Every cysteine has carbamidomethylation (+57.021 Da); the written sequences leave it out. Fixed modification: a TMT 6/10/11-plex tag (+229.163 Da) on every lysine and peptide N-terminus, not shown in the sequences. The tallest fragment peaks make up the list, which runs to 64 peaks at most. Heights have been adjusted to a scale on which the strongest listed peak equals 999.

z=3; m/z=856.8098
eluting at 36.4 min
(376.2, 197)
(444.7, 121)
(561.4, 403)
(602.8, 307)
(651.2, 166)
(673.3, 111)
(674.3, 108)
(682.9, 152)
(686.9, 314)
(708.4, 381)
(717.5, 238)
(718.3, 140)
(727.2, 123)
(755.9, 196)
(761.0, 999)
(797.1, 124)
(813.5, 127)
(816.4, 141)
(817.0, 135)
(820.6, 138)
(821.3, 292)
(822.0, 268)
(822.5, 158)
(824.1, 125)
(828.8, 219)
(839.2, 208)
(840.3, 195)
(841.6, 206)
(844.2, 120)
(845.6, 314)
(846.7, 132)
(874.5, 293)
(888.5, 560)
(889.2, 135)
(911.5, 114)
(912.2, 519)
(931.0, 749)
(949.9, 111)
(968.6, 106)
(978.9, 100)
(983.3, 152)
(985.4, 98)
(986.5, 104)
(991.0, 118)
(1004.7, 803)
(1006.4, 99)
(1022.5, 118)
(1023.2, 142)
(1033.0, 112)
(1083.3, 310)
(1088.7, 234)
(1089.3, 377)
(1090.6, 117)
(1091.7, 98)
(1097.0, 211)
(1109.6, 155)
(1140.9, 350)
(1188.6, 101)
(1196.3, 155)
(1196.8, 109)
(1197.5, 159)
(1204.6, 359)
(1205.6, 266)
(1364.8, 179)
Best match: SKVDMANPASCQLFGQK (confidence 0.99)
PTMs: only the fixed ones | Molecular formula: C103[13C]12H189N26[15N]3O32S2 | Calculated mass: 2567.3808 Da | Matched intensity: 41%
Fragment assignments:
376.2: y1
444.7: b4^2
561.4: y3
602.8: b7^2
651.2: b8^2
682.9: y10^2
686.9: b9^2
708.4: y4
874.5: b12^2
888.5: b4
931.0: b13^2
1004.7: b14^2
1033.0: b15^2
1090.6: b6
1091.7: b6 13C
1097.0: b16^2
1109.6: y7
1204.6: b7
1205.6: b7 13C
1364.8: y10

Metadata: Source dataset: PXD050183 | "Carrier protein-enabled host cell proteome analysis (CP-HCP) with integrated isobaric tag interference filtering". Organism(s): Escherichia coli. The study tests how a high-abundance recombinant protein (BSA) interferes with quantification of E. coli host cell proteins in TMT-multiplexed carrier-proteome experiments. It compares MS2 and MS3 (SPS with real-time search) acquisition methods and introduces an interference detection channel to flag co-isolation and co-fragmentation. Recorded for this sample: strain: DH5-alpha; material: cell lysate digest; medium: LB broth. Cleavage enzyme: trypsin. The measurements used Orbitrap Fusion as the mass spectrometer and CID for fragmentation. MS2 resolution: low (0.5 m/z tolerance).